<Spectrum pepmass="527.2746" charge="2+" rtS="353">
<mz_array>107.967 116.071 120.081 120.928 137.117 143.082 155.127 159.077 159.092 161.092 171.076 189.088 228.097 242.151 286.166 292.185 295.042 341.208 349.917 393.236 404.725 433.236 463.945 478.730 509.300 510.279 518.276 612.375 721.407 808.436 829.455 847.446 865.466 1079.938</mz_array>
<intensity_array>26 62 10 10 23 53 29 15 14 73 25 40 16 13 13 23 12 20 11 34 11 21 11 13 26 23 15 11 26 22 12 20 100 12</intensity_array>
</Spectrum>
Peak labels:
y1-H2O: 137.117
y1: 155.127
TG internal: 159.077
a2: 161.092
b2-H2O: 171.076
b2: 189.088
b3-H2O: 228.097
QL internal: 242.151
y2: 292.185
y3: 393.236
y7^2: 404.725
y8^2: 433.236
p-H2O^2: 518.276
y6: 721.407
y7: 808.436
y8-H2O: 847.446
y8: 865.466
Peptide matches:
1) STGSSQLTHK[Label:13C(6)15N(2)] | 0.99
Formula: C36[13C]6H72N12[15N]2O17
Monoisotopic mass: 1052.5342 Da
Precursor mass error: +0.4 ppm
Intensity explained: 60%
Bonds covered: 6 of 9
From protein: Tyrosine-protein kinase BAZ1B (BAZ1B, Q9UIG0)
Protein positions: 54-63
Taxon: Homo sapiens

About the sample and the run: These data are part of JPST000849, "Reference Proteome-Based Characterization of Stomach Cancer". This one is from Homo sapiens. The sample: strain: MKN-74; material: cells; health: stomach cancer; fraction: fraction 7. Digest: trypsin. The peptide ions were fragmented by HCD; the mass spectrometer was Q Exactive.